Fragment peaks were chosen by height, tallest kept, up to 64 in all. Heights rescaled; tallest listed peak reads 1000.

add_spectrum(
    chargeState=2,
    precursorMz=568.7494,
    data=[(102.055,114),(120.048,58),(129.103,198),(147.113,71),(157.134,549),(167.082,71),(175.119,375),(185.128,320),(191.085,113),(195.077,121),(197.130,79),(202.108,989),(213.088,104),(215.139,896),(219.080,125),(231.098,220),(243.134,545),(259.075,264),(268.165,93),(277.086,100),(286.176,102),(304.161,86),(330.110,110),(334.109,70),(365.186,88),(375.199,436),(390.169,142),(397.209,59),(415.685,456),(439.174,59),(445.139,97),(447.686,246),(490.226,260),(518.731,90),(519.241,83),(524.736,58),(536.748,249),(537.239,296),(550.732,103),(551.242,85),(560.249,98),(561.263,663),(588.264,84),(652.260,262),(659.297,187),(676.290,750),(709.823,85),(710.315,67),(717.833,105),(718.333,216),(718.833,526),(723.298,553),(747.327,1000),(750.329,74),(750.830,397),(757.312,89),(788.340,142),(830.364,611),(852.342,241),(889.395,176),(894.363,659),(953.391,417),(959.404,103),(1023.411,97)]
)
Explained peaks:
y1 175.119
y2 304.161
y3 375.199
y4 490.226
y5 561.263
y6 676.290
y7 747.327
y8 894.363
y8++ 447.686
y9 1023.411
b2 243.134
b3 390.169
y8-CH4SO 830.364
y8-CH4SO++ 415.685
y8-NH3++ 439.174
y9-CH4SO 959.404
b4-CH4SO 397.209
a2 215.139
prec-CH4SO++ 536.748
internal-M(+15.99)AD 334.109
immonium E 102.055
Rank 1: LEM(+15.99)ADADAER
P(correct): 0.99
Monoisotopic mass: 1135.4816 Da
Precursor error: +2.4 ppm
Share of listed intensity explained: 49%
Bond coverage: 9 of 9
Protein match: Aspartyl/glutamyl-tRNA(Asn/Gln) amidotransferase subunit C (gatC, Q2T294)
Protein positions: 17-26
Protein's organism: Burkholderia thailandensis
Observed mass: 1135.484 Da
Stretches of unproven order: none

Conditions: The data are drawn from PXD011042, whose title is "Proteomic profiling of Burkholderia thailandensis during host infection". Species listed for the study: Homo sapiens and Burkholderia thailandensis. Proteolysis: trypsin. The data come from Q Exactive.